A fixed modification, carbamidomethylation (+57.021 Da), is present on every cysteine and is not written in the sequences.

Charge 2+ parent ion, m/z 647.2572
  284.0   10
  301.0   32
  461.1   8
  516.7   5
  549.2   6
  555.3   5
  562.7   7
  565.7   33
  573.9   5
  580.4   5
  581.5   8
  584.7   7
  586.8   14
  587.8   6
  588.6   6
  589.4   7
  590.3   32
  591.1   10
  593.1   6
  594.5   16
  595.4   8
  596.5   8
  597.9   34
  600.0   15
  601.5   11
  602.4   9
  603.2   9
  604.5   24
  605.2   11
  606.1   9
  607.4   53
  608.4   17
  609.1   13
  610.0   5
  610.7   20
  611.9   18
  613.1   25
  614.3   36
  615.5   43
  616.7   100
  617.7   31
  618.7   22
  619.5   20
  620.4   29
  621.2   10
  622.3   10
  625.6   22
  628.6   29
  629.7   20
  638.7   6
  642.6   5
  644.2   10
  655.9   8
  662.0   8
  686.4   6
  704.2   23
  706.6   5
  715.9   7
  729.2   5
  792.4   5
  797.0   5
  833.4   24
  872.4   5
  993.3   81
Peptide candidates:
#1 YHCENPASCR [99%]
PTMs: only the fixed ones | Chemical formula: C51H76N18O18S2 | Precursor error: -2.2 ppm | Explained intensity: 23% | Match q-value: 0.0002 | Precursor neutral mass: 1292.500 Da | Residues whose order the peaks leave open: E4-N5, P6-A7, S8-R10
Peak identities:
  284.0   10 <none>
  301.0   32 <b2>
  461.1   8 <b3>
  516.7   5 <none>
  549.2   6 <none>
  555.3   5 <none>
  562.7   7 <none>
  565.7   33 <y9^2>
  573.9   5 <none>
  580.4   5 <none>
  581.5   8 <none>
  584.7   7 <none>
  586.8   14 <none>
  587.8   6 <none>
  588.6   6 <none>
  589.4   7 <none>
  590.3   32 <y5>
  591.1   10 <y5 13C>
  593.1   6 <none>
  594.5   16 <none>
  595.4   8 <none>
  596.5   8 <none>
  597.9   34 <none>
  600.0   15 <none>
  601.5   11 <none>
  602.4   9 <none>
  603.2   9 <none>
  604.5   24 <none>
  605.2   11 <none>
  606.1   9 <none>
  607.4   53 <none>
  608.4   17 <none>
  609.1   13 <none>
  610.0   5 <none>
  610.7   20 <none>
  611.9   18 <none>
  613.1   25 <none>
  614.3   36 <none>
  615.5   43 <none>
  616.7   100 <none>
  617.7   31 <none>
  618.7   22 <none>
  619.5   20 <none>
  620.4   29 <none>
  621.2   10 <none>
  622.3   10 <none>
  625.6   22 <none>
  628.6   29 <none>
  629.7   20 <none>
  638.7   6 <none>
  642.6   5 <none>
  644.2   10 <none>
  655.9   8 <none>
  662.0   8 <none>
  686.4   6 <none>
  704.2   23 <y6 or b5>
  706.6   5 <none>
  715.9   7 <none>
  729.2   5 <none>
  792.4   5 <none>
  797.0   5 <none>
  833.4   24 <y7>
  872.4   5 <b7>
  993.3   81 <y8>

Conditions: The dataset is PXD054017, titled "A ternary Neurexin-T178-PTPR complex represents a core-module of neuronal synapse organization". The study's record names Mus musculus and Rattus norvegicus. Sample conditions: material: brain membrane fraction; treatment: affinity purification with anti-NRX1A; method: Orbitrap Elite, CID top10. The proteins were cleaved with trypsin. Fragmentation: CID. Expect fragment mass errors of up to 0.5 m/z.